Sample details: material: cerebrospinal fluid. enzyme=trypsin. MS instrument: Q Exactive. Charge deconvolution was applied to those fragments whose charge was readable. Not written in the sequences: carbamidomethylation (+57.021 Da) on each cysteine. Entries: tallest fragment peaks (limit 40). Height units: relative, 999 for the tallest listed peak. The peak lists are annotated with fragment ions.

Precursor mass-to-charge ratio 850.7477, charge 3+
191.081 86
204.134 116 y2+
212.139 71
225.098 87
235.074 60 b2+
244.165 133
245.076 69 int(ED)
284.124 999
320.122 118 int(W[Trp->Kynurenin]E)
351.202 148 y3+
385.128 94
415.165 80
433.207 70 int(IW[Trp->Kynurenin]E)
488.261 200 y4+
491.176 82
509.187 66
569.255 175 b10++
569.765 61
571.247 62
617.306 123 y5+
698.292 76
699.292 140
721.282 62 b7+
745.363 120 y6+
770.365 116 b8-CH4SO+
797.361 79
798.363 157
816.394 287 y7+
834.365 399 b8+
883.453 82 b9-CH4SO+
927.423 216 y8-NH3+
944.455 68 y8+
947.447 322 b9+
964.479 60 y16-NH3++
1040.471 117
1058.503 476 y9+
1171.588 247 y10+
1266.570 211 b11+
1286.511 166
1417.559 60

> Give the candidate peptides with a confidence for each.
{"SM[Oxidation]GGKEDLIW[Trp->Kynurenin]ELLNQAQEHFGK": "90%"}

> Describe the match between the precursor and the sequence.
The error is -0.3 ppm, given a calculated m/z of 850.7480.

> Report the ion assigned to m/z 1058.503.
Identity of m/z 1058.503: y9+ - the last 9 residues (NQAQEHFGK), charge 1+.